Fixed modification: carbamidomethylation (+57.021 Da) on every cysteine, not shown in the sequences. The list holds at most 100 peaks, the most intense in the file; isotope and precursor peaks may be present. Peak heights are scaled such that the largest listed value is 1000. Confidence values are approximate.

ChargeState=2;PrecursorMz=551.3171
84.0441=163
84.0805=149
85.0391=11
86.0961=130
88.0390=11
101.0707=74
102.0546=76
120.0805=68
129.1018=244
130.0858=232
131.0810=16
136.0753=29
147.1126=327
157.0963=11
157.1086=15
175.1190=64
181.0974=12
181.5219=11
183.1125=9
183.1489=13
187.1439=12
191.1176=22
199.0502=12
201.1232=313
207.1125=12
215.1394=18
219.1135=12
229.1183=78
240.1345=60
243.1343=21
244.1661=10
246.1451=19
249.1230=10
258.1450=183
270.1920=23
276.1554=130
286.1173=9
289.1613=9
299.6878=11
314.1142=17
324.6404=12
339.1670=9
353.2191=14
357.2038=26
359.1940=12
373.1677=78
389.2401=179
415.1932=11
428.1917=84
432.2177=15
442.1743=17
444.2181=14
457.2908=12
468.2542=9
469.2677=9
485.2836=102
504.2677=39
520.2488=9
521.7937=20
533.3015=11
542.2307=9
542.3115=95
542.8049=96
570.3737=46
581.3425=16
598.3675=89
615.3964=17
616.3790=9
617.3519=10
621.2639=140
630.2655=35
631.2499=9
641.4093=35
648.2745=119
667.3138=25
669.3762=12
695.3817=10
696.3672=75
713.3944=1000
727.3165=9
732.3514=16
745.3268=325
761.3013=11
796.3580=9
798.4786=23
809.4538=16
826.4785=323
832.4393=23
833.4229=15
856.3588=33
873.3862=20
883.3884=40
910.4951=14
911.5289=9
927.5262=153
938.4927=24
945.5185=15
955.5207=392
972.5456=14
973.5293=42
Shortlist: {"RLSQLDLEK": 0.99}
Elemental formula: C47H84N14O16
Calculated monoisotopic mass: 1100.6190 Da
Error: +0.6 ppm
Share of listed intensity explained: 74%
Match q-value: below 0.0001
Identified fragments: immonium E-H2O = 84.0441, immonium K-NH3 = 84.0805, immonium L/I = 86.0961, immonium D = 88.0390, immonium Q = 101.0707, immonium E = 102.0546, y1-H2O+ = 129.1018, y1-NH3+ = 130.0858, y1+ = 147.1126, internal-LS-H2O = 183.1125, internal-LS = 201.1232, internal-LE-CO = 215.1394, internal-LD = 229.1183, internal-LE = 243.1343, y2-H2O+ = 258.1450, b2+ = 270.1920, y2+ = 276.1554, b5++ = 299.6878, b6++ = 357.2038, y3+ = 389.2401, a4+ = 457.2908, b4-NH3+ = 468.2542, b4+ = 485.2836, y4+ = 504.2677, parent-H2O++ = 542.3115, parent-NH3++ = 542.8049, a5+ = 570.3737, b5-NH3+ = 581.3425, b5+ = 598.3675, y5+ = 617.3519, b6-H2O+ = 695.3817, b6-NH3+ = 696.3672, b6+ = 713.3944, a7+ = 798.4786, b7-NH3+ = 809.4538, b7+ = 826.4785, y7+ = 832.4393, a8+ = 927.5262, b8-NH3+ = 938.4927, y8+ = 945.5185, b8+ = 955.5207

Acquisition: The sample originates from Lathyrus oleraceus. Recorded for this sample: material: chloroplast membrane fraction; extract: sucrose gradient membrane fraction, in-gel tryptic digest. The enzyme used for digestion was trypsin. For these measurements the instrument was Orbitrap Eclipse.